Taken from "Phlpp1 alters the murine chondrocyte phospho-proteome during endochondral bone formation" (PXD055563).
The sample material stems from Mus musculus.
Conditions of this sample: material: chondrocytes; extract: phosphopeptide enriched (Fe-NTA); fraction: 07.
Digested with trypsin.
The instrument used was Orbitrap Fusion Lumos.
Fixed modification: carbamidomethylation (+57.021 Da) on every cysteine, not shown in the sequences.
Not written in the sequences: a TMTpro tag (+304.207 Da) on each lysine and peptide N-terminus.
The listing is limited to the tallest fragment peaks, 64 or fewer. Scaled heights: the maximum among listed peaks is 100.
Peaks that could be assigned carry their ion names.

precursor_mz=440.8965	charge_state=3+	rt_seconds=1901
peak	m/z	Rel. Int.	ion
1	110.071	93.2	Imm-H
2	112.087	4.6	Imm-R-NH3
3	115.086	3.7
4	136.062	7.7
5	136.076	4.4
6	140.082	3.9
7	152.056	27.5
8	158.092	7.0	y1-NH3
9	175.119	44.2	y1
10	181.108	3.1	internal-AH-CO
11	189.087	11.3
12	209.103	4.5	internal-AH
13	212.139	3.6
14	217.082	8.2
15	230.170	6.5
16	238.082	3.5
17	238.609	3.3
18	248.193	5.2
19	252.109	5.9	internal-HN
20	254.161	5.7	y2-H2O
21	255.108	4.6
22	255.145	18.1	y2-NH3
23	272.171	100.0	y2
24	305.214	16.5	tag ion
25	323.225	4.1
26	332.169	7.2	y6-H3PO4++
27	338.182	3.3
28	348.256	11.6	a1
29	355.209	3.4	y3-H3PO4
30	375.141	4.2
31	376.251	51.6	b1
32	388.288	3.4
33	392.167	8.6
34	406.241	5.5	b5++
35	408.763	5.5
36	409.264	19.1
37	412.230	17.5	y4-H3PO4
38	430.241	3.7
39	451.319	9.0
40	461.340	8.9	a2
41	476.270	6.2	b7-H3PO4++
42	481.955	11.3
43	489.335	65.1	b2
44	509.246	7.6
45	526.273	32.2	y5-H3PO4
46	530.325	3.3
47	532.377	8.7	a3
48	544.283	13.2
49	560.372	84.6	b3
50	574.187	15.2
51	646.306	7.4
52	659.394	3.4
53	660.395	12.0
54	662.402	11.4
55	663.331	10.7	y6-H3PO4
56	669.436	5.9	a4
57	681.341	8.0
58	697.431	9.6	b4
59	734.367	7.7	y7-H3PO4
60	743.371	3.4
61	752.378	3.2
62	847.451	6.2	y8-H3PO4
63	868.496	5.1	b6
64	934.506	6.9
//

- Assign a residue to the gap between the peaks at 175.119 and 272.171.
  With a residue mass of 97.053, proline (P) matches the gap of 97.052.

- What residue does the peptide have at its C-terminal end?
  Residue: arginine (R).

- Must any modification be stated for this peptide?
  Yes, it is modified: phosphorylation on T7.

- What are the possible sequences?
  ALAHNGT(+79.97)PR
ID confidence: 99%

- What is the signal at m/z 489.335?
  That peak, m/z 489.335, is b2: the first 2 residues (AL), charge 1+.

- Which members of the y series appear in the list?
  y1 and y2.

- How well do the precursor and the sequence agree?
  That is an error of +0.4 ppm, since the calculated m/z is 440.8963.

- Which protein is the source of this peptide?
  Ras-related GTP-binding protein C (Rragc, Q99K70), residues 387 to 395.